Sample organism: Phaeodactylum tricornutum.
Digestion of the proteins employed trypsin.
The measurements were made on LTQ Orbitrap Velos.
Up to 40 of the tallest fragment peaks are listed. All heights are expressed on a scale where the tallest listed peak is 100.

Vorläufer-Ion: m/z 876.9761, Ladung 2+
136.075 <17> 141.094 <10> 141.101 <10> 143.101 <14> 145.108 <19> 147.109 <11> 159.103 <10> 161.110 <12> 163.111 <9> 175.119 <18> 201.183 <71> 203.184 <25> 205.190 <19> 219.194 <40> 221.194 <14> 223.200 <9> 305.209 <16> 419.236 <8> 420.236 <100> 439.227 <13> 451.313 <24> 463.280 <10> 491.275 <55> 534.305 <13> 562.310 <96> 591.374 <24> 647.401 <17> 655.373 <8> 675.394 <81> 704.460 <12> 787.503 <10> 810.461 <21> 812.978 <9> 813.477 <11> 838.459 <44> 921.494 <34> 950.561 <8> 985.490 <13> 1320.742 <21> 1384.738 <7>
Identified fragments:
  136.075 Y immonium
  305.209 intact tag
  420.236 b1
  451.313 y1
  463.280 a2
  491.275 b2
  562.310 b3
  591.374 y3-CH4SO
  647.401 a4
  655.373 y3
  675.394 b4
  704.460 y4-CH4SO
  810.461 a5
  838.459 b5
  921.494 b6-CH4SO
  985.490 b6
Ranked matches:
  (itraq8)-DAALYM(ox)IGM(ox)K(itraq8) | 99%
Modified residues: an iTRAQ 8-plex tag on the N-terminus, oxidation on M6, oxidation on M9 and an iTRAQ 8-plex tag on K10
Formula: C63[13C]14H129N17[15N]2O22S2
Explained intensity: 60%
Backbone bonds with an ion: 8 of 9
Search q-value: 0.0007
Protein: Annexin (PHATR_44109, B5Y5D4)
Measured neutral mass: 1751.938 Da